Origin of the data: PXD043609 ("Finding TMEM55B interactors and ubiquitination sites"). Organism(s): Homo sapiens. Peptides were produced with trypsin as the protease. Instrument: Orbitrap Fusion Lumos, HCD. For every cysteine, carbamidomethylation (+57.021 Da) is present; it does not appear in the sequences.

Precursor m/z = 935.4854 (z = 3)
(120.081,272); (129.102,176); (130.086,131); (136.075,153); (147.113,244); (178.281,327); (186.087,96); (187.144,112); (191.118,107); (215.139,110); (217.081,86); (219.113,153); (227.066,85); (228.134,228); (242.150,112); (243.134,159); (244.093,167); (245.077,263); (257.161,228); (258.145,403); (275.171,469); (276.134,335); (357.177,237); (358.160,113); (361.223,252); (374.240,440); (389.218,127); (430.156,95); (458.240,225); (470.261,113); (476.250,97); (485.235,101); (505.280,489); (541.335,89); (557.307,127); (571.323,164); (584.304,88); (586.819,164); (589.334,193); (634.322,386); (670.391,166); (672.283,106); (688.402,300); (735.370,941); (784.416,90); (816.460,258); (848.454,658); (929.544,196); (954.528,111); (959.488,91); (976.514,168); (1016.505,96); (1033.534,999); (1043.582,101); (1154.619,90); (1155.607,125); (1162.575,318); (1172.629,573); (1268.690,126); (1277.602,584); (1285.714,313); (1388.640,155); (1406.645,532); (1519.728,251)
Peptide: FAGLSLVQLNELLEDEGQLTEMVQK
Assignment confidence: 99%
Elemental formula: C123H202N30O42S
Calculated monoisotopic mass: 2803.4314 Da
Error: +1.1 ppm
Explained intensity: 92%
Bonds covered: 23 of 24
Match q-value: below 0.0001
Species: Homo sapiens
Precursor neutral mass: 2803.434 Da
Residues whose order the peaks leave open: F1-A2
Fragment matches:
y9 1033.534
y6 735.370
y7 848.454
y11 1277.602
b11 1172.629
y12 1406.645
y4 505.280
y2 275.171
y3 374.240
y2-NH3 258.145
y5 634.322
b3 276.134
y10 1162.575
b12 1285.714
b7 688.402
F immonium 120.081
int ED 245.077
b8 816.460
a4 361.223
y13 1519.728
y1 147.113
int LNE 357.177
int VQ 228.134
y2-H2O 257.161
b5-H2O 458.240
b9 929.544
b6 589.334
y1-H2O 129.102
y8 976.514
int NE 244.093
b7-H2O 670.391
b6-H2O 571.323
int EL 243.134
y12-H2O 1388.640
b2 219.113
y1-NH3 130.086
b4 389.218
b12-NH3 1268.690
b11-NH3 1155.607
int LNEL 470.261
int LED 358.160
int QL 242.150
int LT-CO 187.144
int LT 215.139
a2 191.118
int QLNE 485.235
b10 1043.582
b5 476.250
int GQ 186.087
y9-NH3 1016.505
int DEGQ 430.156
y8-NH3 959.488
b11-H2O 1154.619
int ED-CO 217.081
int ED-H2O 227.066